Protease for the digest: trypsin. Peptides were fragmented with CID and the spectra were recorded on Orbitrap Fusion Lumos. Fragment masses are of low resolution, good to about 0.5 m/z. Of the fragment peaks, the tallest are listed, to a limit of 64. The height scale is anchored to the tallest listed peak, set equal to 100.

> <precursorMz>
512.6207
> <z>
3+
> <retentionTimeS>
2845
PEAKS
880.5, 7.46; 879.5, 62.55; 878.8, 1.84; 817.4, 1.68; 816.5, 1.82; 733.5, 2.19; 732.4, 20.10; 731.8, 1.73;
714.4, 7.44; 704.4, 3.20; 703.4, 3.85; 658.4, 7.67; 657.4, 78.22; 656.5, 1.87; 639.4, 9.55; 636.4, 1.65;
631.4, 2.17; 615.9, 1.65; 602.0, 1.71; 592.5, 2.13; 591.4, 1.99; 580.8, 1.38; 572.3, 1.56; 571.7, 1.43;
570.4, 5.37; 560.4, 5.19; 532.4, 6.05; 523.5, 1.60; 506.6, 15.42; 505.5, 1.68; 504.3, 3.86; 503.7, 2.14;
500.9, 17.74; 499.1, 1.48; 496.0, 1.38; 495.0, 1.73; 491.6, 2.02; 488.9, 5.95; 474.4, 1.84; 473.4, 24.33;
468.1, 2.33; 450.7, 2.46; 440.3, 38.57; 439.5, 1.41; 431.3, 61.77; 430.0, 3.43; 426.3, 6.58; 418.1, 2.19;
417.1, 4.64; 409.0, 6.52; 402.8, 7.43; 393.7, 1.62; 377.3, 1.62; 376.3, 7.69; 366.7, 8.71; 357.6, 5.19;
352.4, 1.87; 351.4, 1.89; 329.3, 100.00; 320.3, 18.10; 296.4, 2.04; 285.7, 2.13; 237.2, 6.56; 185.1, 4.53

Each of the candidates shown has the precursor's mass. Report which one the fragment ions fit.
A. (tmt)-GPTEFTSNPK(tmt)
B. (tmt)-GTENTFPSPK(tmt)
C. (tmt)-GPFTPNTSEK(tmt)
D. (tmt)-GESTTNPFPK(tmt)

Option B. Ion types: b and y; matched: 3 for A, 10 for B, 5 for C and 5 for D.

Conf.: 99%
Ions assigned: 237.2 [y2++]; 329.3 [y4++]; 366.7 [b5++]; 376.3 [y1+]; 377.3 [y1+ M+1]; 402.8 [y5++]; 431.3 [b6-H2O++]; 440.3 [b6++]; 473.4 [y2+]; 474.4 [y2+ M+1]; 488.9 [b7++]; 506.6 [precursor-H2O+++]; 532.4 [b8++]; 560.4 [y3+]; 631.4 [b4+]; 639.4 [y4-H2O+]; 657.4 [y4+]; 658.4 [y4+ M+1]; 714.4 [b5-H2O+]; 732.4 [b5+]; 733.5 [b5+ M+1]; 879.5 [b6+]; 880.5 [b6+ M+1]